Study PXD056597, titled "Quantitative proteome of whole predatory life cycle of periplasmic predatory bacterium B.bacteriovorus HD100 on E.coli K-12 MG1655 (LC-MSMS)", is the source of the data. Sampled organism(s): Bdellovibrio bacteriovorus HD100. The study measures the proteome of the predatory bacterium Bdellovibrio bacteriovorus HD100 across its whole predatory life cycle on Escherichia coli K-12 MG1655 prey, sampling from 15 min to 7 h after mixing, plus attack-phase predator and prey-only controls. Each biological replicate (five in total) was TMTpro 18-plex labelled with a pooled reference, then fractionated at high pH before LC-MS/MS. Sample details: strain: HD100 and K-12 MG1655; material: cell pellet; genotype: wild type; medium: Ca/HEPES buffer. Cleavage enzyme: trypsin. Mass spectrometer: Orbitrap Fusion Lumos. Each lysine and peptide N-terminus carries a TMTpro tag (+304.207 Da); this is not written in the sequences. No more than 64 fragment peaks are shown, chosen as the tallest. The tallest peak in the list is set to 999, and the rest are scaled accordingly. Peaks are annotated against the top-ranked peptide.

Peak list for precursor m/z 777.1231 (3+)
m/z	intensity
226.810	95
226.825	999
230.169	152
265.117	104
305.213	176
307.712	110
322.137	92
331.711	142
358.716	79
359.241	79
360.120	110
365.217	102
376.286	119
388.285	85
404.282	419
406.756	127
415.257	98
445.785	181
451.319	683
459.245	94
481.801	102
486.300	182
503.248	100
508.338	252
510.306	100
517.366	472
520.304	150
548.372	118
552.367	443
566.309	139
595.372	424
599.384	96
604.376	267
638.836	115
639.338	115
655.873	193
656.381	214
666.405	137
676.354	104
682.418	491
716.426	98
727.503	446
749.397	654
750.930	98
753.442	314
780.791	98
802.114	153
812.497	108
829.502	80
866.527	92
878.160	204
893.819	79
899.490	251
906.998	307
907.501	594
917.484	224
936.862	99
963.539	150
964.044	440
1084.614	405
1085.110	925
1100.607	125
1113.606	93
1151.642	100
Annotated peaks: 305.21 -> intact tag, 376.29 -> a1, 404.28 -> b1, 406.76 -> y7++, 486.30 -> y4, 517.37 -> b2, 599.38 -> y5, 655.87 -> y12++, 727.50 -> b4, 812.50 -> y7, 907.00 -> y16++, 907.50 -> y16++ 13C, 963.54 -> y17++, 1151.64 -> y10-NH3
Candidates, best first:
1. VLPLYEAALNEGRLPTLR	85%
2. VLPLYEAALNEGRIPTLR	5%
Leucine and isoleucine cannot be told apart here.
Modified residues: only the fixed ones | Formula: C100[13C]7H178N26[15N]2O29 | Intensity explained: 24% | Protein match: Coproporphyrinogen-III oxidase (hemN, Q6MHT5) | Location: 342-359